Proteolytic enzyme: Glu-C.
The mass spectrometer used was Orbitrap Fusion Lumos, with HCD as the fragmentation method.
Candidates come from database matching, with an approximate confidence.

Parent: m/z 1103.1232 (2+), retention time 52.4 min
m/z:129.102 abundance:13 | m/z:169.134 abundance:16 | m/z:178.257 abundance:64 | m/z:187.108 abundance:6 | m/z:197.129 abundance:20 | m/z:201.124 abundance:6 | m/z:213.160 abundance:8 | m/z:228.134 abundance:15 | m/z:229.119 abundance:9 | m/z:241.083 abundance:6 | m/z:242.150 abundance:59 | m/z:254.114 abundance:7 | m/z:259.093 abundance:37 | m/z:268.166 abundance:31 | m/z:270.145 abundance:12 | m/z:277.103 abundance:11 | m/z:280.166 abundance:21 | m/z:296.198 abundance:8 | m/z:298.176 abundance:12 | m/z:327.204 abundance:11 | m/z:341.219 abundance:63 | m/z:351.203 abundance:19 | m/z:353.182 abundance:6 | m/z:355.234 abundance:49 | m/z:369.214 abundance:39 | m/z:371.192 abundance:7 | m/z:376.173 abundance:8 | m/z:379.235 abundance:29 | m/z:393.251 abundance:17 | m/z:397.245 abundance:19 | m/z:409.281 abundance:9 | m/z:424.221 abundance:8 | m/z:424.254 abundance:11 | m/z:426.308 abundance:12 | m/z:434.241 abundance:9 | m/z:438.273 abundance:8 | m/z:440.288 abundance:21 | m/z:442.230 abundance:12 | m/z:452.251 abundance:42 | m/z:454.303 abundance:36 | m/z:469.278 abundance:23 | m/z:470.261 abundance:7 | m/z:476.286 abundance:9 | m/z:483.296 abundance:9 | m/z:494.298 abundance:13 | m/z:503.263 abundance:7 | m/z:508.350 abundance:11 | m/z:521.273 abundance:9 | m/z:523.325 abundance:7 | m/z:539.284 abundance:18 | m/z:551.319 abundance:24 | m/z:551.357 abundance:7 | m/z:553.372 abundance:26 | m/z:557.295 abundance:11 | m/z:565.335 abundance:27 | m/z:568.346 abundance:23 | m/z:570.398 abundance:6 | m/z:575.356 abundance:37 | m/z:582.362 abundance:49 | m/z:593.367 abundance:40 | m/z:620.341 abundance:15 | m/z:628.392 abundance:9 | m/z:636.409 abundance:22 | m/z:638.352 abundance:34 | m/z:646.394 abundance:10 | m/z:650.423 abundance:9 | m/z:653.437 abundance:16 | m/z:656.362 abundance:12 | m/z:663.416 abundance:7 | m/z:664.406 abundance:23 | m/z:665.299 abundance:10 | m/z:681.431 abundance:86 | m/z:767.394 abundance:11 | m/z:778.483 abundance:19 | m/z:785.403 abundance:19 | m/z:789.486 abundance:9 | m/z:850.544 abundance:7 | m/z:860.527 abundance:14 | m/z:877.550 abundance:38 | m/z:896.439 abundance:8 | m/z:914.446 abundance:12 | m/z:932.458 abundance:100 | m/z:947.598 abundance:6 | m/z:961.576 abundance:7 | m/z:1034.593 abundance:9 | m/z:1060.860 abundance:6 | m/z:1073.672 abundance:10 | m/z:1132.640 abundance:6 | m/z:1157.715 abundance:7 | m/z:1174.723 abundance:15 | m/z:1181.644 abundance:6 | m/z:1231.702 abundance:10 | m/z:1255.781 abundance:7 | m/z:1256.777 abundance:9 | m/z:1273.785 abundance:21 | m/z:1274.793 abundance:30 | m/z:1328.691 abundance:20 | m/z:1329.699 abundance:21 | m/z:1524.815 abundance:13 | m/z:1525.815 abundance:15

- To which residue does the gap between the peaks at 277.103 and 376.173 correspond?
  The gap is 99.070, which matches valine (V), residue mass 99.068.

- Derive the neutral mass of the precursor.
  Computed: 2204.232 Da. Method: (m/z − 1.00728) × 2.

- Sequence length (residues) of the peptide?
  21 residues in total.

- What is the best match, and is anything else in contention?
  LQLVQVPVPVTVPVATTSVEE (firm, 99%)

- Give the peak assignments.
  242.150 = b2 | 259.093 = y2-H2O | 268.166 = internal-PVA | 277.103 = y2 | 280.166 = internal-PVT-H2O | 296.198 = internal-VPV | 298.176 = internal-PVT | 327.204 = internal-VQV | 341.219 = internal-QLV | 355.234 = b3 | 369.214 = internal-PVAT | 376.173 = y3 | 393.251 = internal-VPVP | 397.245 = internal-VPVT | 424.254 = internal-VQVP | 426.308 = a4 | 440.288 = internal-LVQV | 454.303 = b4 | 469.278 = internal-QLVQ | 470.261 = internal-PVATT | 494.298 = internal-PVPVT | 557.295 = internal-PVATTS | 565.335 = b5-NH3 | 582.362 = b5 | 593.367 = internal-PVPVTV | 653.437 = a6 | 663.416 = b6-H2O | 664.406 = b6-NH3 | 665.299 = y6 | 681.431 = b6 | 778.483 = b7 | 860.527 = b8-NH3 | 877.550 = b8 | 914.446 = y9-H2O | 932.458 = y9 | 1073.672 = b10 | 1174.723 = b11 | 1255.781 = b12-H2O | 1256.777 = b12-H2O iso1 | 1273.785 = b12 | 1274.793 = b12 iso1 | 1328.691 = y13 | 1329.699 = y13 iso1 | 1524.815 = y15 | 1525.815 = y15 iso1

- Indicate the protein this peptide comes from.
  Transcriptional repressor CTCF (CTCF, P49711), residues 113 to 133.

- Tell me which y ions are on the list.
  y2, y3, y6, y9, y13 and y15.

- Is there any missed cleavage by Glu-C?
  After E20; 1 in total.